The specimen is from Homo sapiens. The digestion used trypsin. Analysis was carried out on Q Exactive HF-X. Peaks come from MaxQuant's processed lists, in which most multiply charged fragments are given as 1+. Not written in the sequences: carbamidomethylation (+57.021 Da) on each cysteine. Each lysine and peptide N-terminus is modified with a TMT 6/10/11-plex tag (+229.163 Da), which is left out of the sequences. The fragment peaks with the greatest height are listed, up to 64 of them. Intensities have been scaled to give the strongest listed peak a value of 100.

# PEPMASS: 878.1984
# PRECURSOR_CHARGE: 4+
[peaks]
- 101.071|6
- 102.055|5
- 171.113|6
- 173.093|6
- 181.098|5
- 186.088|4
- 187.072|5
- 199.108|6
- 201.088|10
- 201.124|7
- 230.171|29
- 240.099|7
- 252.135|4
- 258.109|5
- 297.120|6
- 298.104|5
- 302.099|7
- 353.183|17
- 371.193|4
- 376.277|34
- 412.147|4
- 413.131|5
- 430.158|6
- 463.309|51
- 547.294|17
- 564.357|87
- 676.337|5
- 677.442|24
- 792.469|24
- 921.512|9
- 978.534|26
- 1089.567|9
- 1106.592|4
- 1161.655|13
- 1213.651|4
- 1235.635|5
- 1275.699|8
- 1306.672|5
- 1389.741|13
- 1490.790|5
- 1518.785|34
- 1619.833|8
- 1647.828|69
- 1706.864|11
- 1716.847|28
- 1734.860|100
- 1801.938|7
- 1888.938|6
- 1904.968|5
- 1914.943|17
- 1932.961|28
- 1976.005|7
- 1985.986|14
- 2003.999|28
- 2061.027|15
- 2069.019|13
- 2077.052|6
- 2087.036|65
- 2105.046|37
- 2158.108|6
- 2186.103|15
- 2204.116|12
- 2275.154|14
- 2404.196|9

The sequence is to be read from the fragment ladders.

For precursor m/z 878.1984 and charge 4+: neutral mass 3508.764 Da.

Take water plus a proton (19.018) as the start and read the y series from the C-terminus:
y1 376.277: +357.259 = K(+229.16)
y2 463.309: +87.032 = S
y3 564.357: +101.048 = T
y4 677.442: +113.085 = L/I
y5 792.469: +115.027 = D
y6 921.512: +129.043 = E
y7 978.534: +57.022 = G
y8 1106.592: +128.058 = Q
y9 1235.635: +129.043 = E
y10 1306.672: +71.037 = A
Spacing between the final y ion and MH+: 2203.10 = residues left unassigned

b ions read from the N-terminal end; the starting point is a proton (1.007):
b ion 547.294: +546.287 = a gap consistent with M + W, after taking off the terminal +229.16
b ion 676.337: +129.043 = E
b ion 1161.655: +485.318 = a gap consistent with K(+229.16) + Q
b ion 1275.699: +114.044 = N
b ion 1389.741: +114.042 = N
b ion 1518.785: +129.044 = E
b ion 1647.828: +129.043 = E
b ion 1734.860: +87.032 = S
b ion 1932.961: +198.101 = a gap consistent with P + T
b ion 2003.999: +71.038 = A
b ion 2105.046: +101.047 = T
b ion 2204.116: +99.070 = V
b ion 2275.154: +71.038 = A
b ion 2404.196: +129.042 = E

Partial sequence: (546.287 Da)E(485.318 Da)NNEES(198.101 Da)ATVAEQGEDLTSK. L stands for leucine or isoleucine, which have the same mass.

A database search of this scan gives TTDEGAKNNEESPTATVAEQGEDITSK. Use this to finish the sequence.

(+229.16)-TTD accounts for the 546.287 gap (calc. 546.285).
GAK(+229.16) accounts for the 485.318 gap (calc. 485.316).
PT accounts for the 198.101 gap (calc. 198.100).
The whole peptide comes to 3508.763 Da, against 3508.764 measured.

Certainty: high
Assigned peaks: 101.071 = Imm-Q, 102.055 = Imm-E, 171.113 = internal VA, 173.093 = internal TA, 181.098 = internal PT-H2O, 186.088 = internal QG, 187.072 = internal EG, 199.108 = internal PT, 201.088 = internal AE, 201.124 = internal TV, 230.171 = intact tag, 240.099 = internal EQ-H2O, 258.109 = internal EQ, 302.099 = internal DEG, 371.193 = internal PTAT, 376.277 = y1, 430.158 = internal QGED, 463.309 = y2, 547.294 = b3, 564.357 = y3, 676.337 = b4, 677.442 = y4, 792.469 = y5, 921.512 = y6, 978.534 = y7, 1089.567 = y8-NH3, 1106.592 = y8, 1161.655 = b7, 1235.635 = y9, 1275.699 = b8, 1306.672 = y10, 1389.741 = b9, 1490.790 = a10, 1518.785 = b10, 1619.833 = a11, 1647.828 = b11, 1706.864 = a12, 1716.847 = b12-H2O, 1734.860 = b12, 1904.968 = a14, 1914.943 = b14-H2O, 1932.961 = b14, 1976.005 = a15, 1985.986 = b15-H2O, 2003.999 = b15, 2077.052 = a16, 2087.036 = b16-H2O, 2105.046 = b16, 2186.103 = b17-H2O, 2204.116 = b17, 2275.154 = b18, 2404.196 = b19